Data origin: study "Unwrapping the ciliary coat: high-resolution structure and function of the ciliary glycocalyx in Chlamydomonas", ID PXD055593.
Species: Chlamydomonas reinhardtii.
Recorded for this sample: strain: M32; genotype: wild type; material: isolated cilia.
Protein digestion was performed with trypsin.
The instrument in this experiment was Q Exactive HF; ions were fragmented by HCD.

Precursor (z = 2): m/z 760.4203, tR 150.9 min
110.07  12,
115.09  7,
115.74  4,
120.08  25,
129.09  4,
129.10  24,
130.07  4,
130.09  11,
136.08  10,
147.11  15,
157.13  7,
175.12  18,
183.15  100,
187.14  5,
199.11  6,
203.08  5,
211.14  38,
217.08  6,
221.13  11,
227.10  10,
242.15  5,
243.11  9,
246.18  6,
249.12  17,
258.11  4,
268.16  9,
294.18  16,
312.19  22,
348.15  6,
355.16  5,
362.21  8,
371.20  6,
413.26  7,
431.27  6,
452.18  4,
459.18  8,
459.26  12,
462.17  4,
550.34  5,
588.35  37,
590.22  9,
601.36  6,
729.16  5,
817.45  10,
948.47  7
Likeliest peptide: PITFLMTDNQIVK
Chance of being right: 99%
Modified residues: none
Mass error: +9.5 ppm
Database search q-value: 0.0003
Precursor neutral mass: 1518.826 Da
Order taken from the database: P1-I2, T7-D8, N9-I11
Peak annotations:
120.08 imm. F
129.10 y1-H2O
130.09 y1-NH3
147.11 y1
183.15 a2
211.14 b2
217.08 internal TD
221.13 internal TF-CO
242.15 internal QI
243.11 internal NQ
246.18 y2
249.12 internal TF
294.18 b3-H2O
312.19 b3
362.21 internal ITF
431.27 a4
459.18 internal TDNQ
459.26 b4
462.17 internal MTDN
601.36 y5
817.45 y7
948.47 y8